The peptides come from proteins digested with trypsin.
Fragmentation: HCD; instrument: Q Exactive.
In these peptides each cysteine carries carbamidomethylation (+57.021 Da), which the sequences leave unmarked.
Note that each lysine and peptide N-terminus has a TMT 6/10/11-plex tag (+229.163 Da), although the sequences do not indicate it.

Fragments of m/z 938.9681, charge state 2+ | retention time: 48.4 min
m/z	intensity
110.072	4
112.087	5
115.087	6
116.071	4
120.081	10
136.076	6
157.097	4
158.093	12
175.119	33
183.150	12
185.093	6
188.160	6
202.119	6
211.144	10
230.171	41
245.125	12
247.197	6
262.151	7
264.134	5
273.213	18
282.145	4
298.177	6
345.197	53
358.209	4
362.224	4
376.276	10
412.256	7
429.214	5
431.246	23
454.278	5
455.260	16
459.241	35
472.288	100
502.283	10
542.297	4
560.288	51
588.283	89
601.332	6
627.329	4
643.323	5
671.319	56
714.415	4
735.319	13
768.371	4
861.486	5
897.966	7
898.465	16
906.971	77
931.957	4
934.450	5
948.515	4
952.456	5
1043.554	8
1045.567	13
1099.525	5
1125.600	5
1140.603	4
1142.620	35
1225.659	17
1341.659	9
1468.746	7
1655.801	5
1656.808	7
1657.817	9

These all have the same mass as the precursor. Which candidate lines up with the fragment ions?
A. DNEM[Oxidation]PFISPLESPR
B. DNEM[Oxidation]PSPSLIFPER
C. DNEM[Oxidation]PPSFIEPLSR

C

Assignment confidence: confident, 99%
Peak assignments:
472.288: y4
588.283: b3
906.971: precursor-CH4SO^2
671.319: b4-CH4SO
345.197: b1
560.288: a3
230.171: tag ion
459.241: b2
1142.620: y10
175.119: y1
431.246: y7^2
1225.659: y11-CH4SO
455.260: y4-NH3
735.319: b4
1045.567: y9
183.150: internal-PL-CO
245.125: y2-NH3
158.093: y1-NH3
120.081: immonium F
211.144: internal-PL
1341.659: b10-CH4SO
1468.746: y13-CH4SO
262.151: y2
601.332: y5
298.177: internal-PLS
185.093: internal-PS
264.134: internal-PPS-H2O
454.278: y4-H2O
952.456: b7-CH4SO
1099.525: b8-CH4SO
429.214: internal-PPSF
1125.600: y10-NH3
112.087: immonium R-NH3
861.486: y7
768.371: b5-CH4SO
948.515: y8
358.209: y3-NH3
542.297: internal-PPSFI
157.097: internal-PS-CO
282.145: internal-PPS
714.415: y6